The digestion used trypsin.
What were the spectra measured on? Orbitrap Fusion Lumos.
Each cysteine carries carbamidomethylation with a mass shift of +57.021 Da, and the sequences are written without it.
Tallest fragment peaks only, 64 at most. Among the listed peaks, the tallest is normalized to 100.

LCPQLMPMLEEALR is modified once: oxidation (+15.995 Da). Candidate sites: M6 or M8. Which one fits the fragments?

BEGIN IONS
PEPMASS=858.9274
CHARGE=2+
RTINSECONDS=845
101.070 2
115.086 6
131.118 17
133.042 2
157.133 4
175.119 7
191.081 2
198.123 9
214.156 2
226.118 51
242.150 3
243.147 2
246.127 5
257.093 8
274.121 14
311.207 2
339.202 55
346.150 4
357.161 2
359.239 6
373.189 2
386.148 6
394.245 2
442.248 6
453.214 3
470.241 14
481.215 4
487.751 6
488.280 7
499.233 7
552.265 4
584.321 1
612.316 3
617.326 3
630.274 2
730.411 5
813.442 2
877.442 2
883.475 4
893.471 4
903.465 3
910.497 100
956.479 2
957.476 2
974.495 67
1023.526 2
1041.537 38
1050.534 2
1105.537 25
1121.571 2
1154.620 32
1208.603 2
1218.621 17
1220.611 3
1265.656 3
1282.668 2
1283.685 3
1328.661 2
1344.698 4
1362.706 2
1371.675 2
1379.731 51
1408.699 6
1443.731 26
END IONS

With the modification at M8, the peptide reads LCPQLMPM[+15.9949]LEEALR. M8 accounts for y8²⁺ at 487.751, y7 at 877.442 and y8 at 974.495, which M6 cannot do.

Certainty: 99%
Assigned peaks: 910.497 y8-CH4SO | 974.495 y8 | 339.202 PQL internal | 1379.731 y12-CH4SO | 1041.537 y9-CH4SO | 1154.620 y10-CH4SO | 1443.731 y12 | 1105.537 y9 | 1218.621 y10 | 470.241 PQLM internal | 274.121 b2 | 499.233 b4 | 488.280 y4 | 175.119 y1 | 386.148 CPQ internal | 487.751 y8²⁺ | 359.239 y3 | 246.127 a2 | 730.411 y6 | 617.326 y5 | 612.316 b5 | 373.189 QLM internal | 1328.661 y11-H2O | 101.070 Q immonium | 957.476 y8-NH3 | 813.442 y7-CH4SO | 133.042 C(cam) immonium | 956.479 y8-H2O | 877.442 y7 | 584.321 a5